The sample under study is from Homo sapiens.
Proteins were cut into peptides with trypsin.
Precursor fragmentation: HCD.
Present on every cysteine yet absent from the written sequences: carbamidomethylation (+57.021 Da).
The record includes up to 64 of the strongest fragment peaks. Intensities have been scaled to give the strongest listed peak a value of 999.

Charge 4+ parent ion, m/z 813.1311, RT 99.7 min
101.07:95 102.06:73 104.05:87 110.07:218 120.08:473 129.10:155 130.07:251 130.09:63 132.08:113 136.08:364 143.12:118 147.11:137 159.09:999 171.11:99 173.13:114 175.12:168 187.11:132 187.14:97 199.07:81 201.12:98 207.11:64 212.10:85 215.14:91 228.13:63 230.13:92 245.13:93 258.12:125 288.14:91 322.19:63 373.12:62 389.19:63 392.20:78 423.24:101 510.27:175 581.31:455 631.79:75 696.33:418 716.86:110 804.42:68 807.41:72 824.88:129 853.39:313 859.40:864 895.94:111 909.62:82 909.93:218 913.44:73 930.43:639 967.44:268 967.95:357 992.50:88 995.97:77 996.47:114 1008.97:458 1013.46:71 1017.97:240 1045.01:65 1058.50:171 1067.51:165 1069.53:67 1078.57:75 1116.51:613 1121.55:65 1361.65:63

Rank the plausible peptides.
FPFPHWTPDHVTGEGIDTVWAYDASTFR - 0.99

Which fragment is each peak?
y1 (175.12) | y2 (322.19) | y3 (423.24) | y4 (510.27) | y5 (581.31) | y6 (696.33) | y7 (859.40) | y8 (930.43) | y9 (1116.51) | b2 (245.13) | b3 (392.20) | b7 (913.44) | b10++ (631.79) | b11 (1361.65) | b14++ (824.88) | b15++ (853.39) | b16++ (909.93) | b17++ (967.44) | b18++ (1017.97) | b19++ (1067.51) | b18-H2O++ (1008.97) | b19-H2O++ (1058.50) | int. GI-CO (143.12) | int. GI (171.11) | int. VT-CO (173.13) | int. VT (201.12) | int. WA-CO (230.13) | int. WA (258.12) | imm E (102.06) | imm H (110.07) | imm F (120.08) | imm Y (136.08) | imm W (159.09) | b17++ iso1 (967.95)

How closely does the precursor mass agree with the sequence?
A theoretical m/z of 813.1321 puts the error at -1.2 ppm.

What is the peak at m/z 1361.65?
At m/z 1361.65 the ion is b11, which denotes the first 11 residues (FPFPHWTPDHV), charge 1+.

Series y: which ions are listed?
y1, y2, y3, y4, y5, y6, y7, y8 and y9.

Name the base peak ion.
The m/z 159.09 peak is imm W, meaning the immonium ion of tryptophan.